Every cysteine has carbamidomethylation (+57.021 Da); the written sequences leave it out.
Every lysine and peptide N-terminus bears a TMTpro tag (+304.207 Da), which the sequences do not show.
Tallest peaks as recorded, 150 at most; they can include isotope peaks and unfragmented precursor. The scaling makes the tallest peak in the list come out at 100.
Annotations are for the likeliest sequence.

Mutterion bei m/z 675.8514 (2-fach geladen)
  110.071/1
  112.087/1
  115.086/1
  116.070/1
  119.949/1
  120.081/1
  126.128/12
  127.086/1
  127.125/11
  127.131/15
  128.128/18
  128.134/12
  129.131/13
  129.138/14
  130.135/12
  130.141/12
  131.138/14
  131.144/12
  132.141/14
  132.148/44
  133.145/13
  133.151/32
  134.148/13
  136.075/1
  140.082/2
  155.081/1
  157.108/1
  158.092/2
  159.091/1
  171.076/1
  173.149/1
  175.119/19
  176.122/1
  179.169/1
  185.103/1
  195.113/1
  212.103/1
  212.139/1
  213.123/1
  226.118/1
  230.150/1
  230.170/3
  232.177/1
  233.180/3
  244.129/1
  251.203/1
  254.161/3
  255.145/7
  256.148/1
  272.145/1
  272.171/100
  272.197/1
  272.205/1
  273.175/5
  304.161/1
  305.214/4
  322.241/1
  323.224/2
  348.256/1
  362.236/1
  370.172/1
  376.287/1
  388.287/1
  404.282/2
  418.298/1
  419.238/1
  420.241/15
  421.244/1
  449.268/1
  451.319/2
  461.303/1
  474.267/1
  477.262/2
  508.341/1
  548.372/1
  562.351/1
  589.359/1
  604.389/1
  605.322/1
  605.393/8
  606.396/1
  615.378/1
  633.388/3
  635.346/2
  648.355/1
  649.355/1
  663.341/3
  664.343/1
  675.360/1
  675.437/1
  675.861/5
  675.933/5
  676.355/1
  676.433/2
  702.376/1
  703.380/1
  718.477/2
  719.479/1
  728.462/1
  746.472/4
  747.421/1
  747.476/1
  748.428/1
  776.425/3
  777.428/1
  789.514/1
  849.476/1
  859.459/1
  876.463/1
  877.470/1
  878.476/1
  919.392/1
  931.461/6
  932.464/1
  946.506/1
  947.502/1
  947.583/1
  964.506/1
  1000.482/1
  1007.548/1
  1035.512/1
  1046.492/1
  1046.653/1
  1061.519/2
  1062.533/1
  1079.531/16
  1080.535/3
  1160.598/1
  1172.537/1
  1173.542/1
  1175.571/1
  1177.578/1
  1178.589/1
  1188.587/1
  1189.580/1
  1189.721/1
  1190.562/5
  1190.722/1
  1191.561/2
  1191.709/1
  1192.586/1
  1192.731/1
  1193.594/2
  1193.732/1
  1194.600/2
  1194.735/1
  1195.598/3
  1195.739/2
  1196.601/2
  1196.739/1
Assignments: 175.12 -> y1, 272.17 -> y2, 931.46 -> y8, 420.24 -> b1, 477.26 -> b2, 663.34 -> b3, 776.43 -> b4, 877.47 -> b5, 964.51 -> b6, 1079.53 -> b7, 157.11 -> y1-H2O, 158.09 -> y1-NH3, 254.16 -> y2-H2O, 255.15 -> y2-NH3, 370.17 -> y3-NH3, 859.46 -> b5-H2O, 1061.52 -> b7-H2O, 449.27 -> a2, 635.35 -> a3, 748.43 -> a4, 849.48 -> a5, 112.09 -> immonium R-NH3, 159.09 -> immonium W, 305.21 -> cleaved tag, 126.13 -> reporter, 127.13 -> reporter, 127.13 -> reporter, 128.13 -> reporter, 128.13 -> reporter, 129.13 -> reporter, 129.14 -> reporter, 130.14 -> reporter, 130.14 -> reporter, 131.14 -> reporter, 131.14 -> reporter, 132.14 -> reporter, 132.15 -> reporter, 133.15 -> reporter, 133.15 -> reporter, 134.15 -> reporter, 176.12 -> y1 13C, 256.15 -> y2-NH3 13C, 273.18 -> y2 13C, 421.24 -> b1 13C, 664.34 -> b3 13C, 777.43 -> b4 13C, 878.48 -> b5 13C, 932.46 -> y8 13C, 1080.54 -> b7 13C
Best candidate: DGWLTSDPR (0.99)
Elemental formula: C53[13C]7H92N14[15N]2O19 | Backbone bonds with an ion: 8 of 8 | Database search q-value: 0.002 | Observed mass: 1349.688 Da | Residues whose order the peaks leave open: none

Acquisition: Origin (species): Homo sapiens. The peptides come from proteins digested with trypsin. The measurements used Orbitrap Exploris 480 as the mass spectrometer and HCD for fragmentation.